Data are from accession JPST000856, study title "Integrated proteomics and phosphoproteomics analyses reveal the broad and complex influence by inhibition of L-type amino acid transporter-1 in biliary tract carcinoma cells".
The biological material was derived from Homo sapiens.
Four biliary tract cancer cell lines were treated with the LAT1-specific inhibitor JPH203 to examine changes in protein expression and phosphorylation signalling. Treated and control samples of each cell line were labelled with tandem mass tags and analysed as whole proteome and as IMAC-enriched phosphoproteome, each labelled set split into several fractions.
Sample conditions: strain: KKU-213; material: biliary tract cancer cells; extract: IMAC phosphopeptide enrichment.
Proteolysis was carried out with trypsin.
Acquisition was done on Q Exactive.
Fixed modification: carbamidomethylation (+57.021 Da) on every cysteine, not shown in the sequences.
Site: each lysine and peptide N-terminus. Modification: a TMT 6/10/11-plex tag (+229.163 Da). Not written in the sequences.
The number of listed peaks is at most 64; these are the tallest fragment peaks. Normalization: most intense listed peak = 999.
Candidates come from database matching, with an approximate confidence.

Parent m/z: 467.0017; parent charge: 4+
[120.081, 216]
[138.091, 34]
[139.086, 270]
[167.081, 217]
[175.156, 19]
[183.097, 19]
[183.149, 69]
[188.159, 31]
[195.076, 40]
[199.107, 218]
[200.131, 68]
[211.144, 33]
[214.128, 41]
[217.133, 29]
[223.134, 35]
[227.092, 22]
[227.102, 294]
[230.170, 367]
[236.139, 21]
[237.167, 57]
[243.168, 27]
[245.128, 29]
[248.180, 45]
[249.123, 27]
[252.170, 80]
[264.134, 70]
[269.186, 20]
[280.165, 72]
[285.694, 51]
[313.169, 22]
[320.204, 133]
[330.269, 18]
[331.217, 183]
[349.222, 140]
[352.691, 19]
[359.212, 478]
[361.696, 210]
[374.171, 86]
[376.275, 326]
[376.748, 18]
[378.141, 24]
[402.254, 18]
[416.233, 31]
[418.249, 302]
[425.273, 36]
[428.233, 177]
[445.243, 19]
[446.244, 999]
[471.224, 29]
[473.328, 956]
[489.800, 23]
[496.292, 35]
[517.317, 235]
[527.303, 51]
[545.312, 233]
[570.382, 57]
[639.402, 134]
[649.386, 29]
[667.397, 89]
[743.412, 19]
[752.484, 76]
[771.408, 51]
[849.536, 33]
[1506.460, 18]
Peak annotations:
| m/z | ion |
|---|---|
| 376.275 | y1 |
| 473.328 | y2 |
| 237.167 | y2(2+) |
| 570.382 | y3 |
| 285.694 | y3(2+) |
| 359.212 | b1 |
| 446.244 | b2 |
| 545.312 | b3 |
| 771.408 | b5 |
| 639.402 | y4-H3PO4 |
| 320.204 | y4-H3PO4(2+) |
| 752.484 | y5-H3PO4 |
| 376.748 | y5-H3PO4(2+) |
| 849.536 | y6-H3PO4 |
| 425.273 | y6-H3PO4(2+) |
| 428.233 | b2-H2O |
| 527.303 | b3-H2O |
| 331.217 | a1 |
| 418.249 | a2 |
| 517.317 | a3 |
| 743.412 | a5 |
| 183.149 | internal PL-CO |
| 199.107 | internal PE-CO |
| 211.144 | internal PL |
| 217.133 | internal FP-CO |
| 227.102 | internal PE |
| 245.128 | internal FP |
| 374.171 | internal PEF |
| 378.141 | internal PLS[+79.9663] |
| 471.224 | internal PEFP |
| 120.081 | imm F |
| 230.170 | tag ion |
Proposed peptides: {"ESVPEFPLS[+79.9663]PPK": "very strong"}
Formula: C78[13C]8H136N15[15N]2O26P
Monoisotopic mass: 1863.9789 Da
Error: -0.7 ppm
Cleavages seen: 7 of 11
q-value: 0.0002
Protein match: Stathmin (STMN1, P16949)
Order not fixed by the main ion series: P4-E5, F6-S9